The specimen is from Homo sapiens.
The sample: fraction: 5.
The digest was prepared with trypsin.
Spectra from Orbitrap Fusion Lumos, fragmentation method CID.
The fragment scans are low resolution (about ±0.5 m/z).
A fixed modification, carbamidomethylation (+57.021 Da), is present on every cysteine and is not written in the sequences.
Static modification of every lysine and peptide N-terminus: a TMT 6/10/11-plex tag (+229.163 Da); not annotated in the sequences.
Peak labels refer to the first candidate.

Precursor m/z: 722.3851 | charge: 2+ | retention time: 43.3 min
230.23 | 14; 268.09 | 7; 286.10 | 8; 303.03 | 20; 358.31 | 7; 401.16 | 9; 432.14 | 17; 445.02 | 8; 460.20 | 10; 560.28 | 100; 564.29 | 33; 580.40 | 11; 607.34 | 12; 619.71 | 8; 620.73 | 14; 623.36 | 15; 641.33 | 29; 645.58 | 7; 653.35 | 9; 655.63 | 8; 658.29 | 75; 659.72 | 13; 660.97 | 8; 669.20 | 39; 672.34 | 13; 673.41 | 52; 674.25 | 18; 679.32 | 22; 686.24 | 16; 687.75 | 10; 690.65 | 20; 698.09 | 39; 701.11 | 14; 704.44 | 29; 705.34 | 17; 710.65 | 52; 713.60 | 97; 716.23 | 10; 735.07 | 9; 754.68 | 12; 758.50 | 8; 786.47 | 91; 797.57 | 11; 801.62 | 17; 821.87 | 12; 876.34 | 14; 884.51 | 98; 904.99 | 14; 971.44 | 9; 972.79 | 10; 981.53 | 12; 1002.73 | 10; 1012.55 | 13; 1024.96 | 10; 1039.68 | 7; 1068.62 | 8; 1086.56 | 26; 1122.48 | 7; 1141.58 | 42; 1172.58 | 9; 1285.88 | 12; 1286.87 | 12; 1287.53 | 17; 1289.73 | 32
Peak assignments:
- 303.03: y_2 +QR
- 432.14: y_3 +E
- 658.29: y_5 +PE
- 884.51: y_7 +LI
- 1086.56: y_9 +SD
- 358.31: b_1 +Q
- 560.28: b_3 +SD
- 673.41: b_4 +L
- 786.47: b_5 +I
- 1012.55: b_7 +PE
- 1141.58: b_8 +E
- 286.10: y_2-NH3
- 641.33: y_5-NH3
- 981.53: y_8-H2O
- 1068.62: y_9-H2O
- 758.50: a_5
- 713.60: p-H2O++
- 674.25: b_4 M+1
Potential peptides: {"QSDLIPEEQR": "99%"}
Calculated mass: 1442.7568 Da
Error: -0.8 ppm
Share of listed intensity explained: 51%
Bonds covered: 6 of 9
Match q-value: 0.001
From protein: Plectin (PLEC, Q15149)
Location: 3729-3738
Protein's organism: Homo sapiens
Observed mass: 1442.756 Da
Cleavage: one end was not made by the enzyme
Order not shown by the fragments: S2-D3, P6-E7, Q9-R10